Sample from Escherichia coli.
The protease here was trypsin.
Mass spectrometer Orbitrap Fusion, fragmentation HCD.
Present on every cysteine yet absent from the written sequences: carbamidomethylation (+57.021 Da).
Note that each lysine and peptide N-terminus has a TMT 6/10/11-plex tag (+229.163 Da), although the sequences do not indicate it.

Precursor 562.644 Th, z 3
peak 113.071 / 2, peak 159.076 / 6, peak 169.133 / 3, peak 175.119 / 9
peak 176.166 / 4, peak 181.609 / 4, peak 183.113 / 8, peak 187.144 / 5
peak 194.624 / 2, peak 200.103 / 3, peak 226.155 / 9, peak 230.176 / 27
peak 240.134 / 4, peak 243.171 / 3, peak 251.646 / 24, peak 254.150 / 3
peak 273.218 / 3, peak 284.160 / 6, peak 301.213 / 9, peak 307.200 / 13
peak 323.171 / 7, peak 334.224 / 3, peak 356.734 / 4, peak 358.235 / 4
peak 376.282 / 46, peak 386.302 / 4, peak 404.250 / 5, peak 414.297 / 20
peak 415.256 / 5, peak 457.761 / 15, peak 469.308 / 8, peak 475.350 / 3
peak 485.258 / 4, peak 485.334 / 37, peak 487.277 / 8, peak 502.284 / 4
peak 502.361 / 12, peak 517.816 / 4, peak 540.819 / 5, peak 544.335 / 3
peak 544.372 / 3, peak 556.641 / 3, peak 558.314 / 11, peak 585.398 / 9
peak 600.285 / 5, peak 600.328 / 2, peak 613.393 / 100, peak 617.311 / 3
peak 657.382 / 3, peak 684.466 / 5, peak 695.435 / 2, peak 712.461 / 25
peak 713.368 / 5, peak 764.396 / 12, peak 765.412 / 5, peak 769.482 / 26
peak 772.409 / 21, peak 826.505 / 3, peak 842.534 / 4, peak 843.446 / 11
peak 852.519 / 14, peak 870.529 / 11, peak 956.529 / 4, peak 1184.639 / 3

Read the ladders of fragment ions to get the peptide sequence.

For precursor m/z 562.644 and charge 3+: neutral mass 1684.910 Da.

Take water plus a proton (19.018) as the start and read the y series from the C-terminus:
y1 175.119: +156.101 = R
y 502.284: +327.165 = a stretch of undetermined residues
y 617.311: +115.027 = D
Going from the last y ion to the whole peptide (MH+): 1068.61 = a stretch of undetermined residues

Start at 1.007 (a proton) and follow the b series from the N-terminus:
b1 358.235: +357.228 = Q with the terminal +229.16
b2 487.277: +129.042 = E
b3 558.314: +71.037 = A
b4 657.382: +99.068 = V
b5 772.409: +115.027 = D
b6 843.446: +71.037 = A
b7 956.529: +113.083 = L/I
b9 1184.639: +228.110 = a gap that could be D + L/I, or E + V, or M + P

Across the two ladders, b 956.529 to the complement of y 617.311: 113.08 = L/I

Reading, N- to C-terminus: QEAVDALLD(327.165 Da)R (unresolved stretches are given as masses). Read L as L or I.

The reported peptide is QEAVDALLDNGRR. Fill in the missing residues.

The gap of 327.165 is NGR, calculated 327.166.
Calculated mass 1684.906 Da; observed 1684.910 Da.

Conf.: 99%
Ion assignments: 175.119 (y1), 194.624 (y3++), 251.646 (y4++), 358.235 (b1), 457.761 (y8++), 485.258 (y4-NH3), 487.277 (b2), 502.284 (y4), 556.641 (precursor-H2O+++), 558.314 (b3), 600.285 (y5-NH3), 600.328 (y11++), 617.311 (y5), 657.382 (b4), 713.368 (y6-NH3), 772.409 (b5), 843.446 (b6), 956.529 (b7), 1184.639 (b9)